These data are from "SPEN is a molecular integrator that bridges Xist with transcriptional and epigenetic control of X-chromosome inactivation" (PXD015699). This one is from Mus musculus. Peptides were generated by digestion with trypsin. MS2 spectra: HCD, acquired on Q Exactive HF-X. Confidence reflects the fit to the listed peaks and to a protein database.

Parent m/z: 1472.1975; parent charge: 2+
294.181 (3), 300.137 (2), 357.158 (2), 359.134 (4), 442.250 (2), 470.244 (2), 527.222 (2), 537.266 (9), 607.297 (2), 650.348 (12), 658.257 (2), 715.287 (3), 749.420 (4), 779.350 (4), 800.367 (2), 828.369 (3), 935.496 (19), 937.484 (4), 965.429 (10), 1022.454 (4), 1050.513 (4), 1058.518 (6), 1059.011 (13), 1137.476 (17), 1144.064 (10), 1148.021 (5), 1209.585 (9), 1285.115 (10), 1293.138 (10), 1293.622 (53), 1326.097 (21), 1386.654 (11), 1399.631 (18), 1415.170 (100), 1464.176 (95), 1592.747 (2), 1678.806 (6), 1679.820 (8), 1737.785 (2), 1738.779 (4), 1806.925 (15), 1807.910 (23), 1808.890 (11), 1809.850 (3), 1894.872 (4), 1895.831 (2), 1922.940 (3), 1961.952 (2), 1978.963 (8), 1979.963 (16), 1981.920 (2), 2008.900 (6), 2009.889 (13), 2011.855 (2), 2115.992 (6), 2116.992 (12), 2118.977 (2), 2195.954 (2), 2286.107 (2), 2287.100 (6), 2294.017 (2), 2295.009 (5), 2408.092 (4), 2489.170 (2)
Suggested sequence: DGWPAMGIHGDKSQQERDWVLNEFK
Match confidence: 99%
PTMs: none; Error: +1.2 ppm; Explained intensity: 38%; Cleavages seen: 16 of 24; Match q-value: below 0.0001; Taxon: Mus musculus
Assigned peaks:
* 294.181 = y2 +FK
* 537.266 = y4 +NE
* 650.348 = y5 +L
* 749.420 = y6 +V
* 935.496 = y7 +W
* 1050.513 = y8 +D
* 1678.806 = y13
* 1806.925 = y14 +K
* 1978.963 = y16 +GD
* 2115.992 = y17 +H
* 1058.518 = y17^2
* 2286.107 = y19 +GI
* 1293.138 = y22^2 +PAM
* 359.134 = b3 +DGW
* 527.222 = b5 +PA
* 658.257 = b6 +M
* 715.287 = b7 +G
* 828.369 = b8 +I
* 965.429 = b9 +H
* 1022.454 = b10 +G
* 1137.476 = b11 +D
* 1737.785 = b16
* 2008.900 = b18 +RD
* 2294.017 = b20 +WV
* 1961.952 = y16-NH3
* 300.137 = internal-PAM
* 357.158 = internal-PAMG
* 470.244 = internal-PAMGI
* 607.297 = internal-PAMGIH
* 1059.011 = y17^2+i
* 1679.820 = y13+i
* 1738.779 = b16+i
* 1979.963 = y16+i
* 2009.889 = b18+i
* 2116.992 = y17+i
* 2287.100 = y19+i
* 2295.009 = b20+i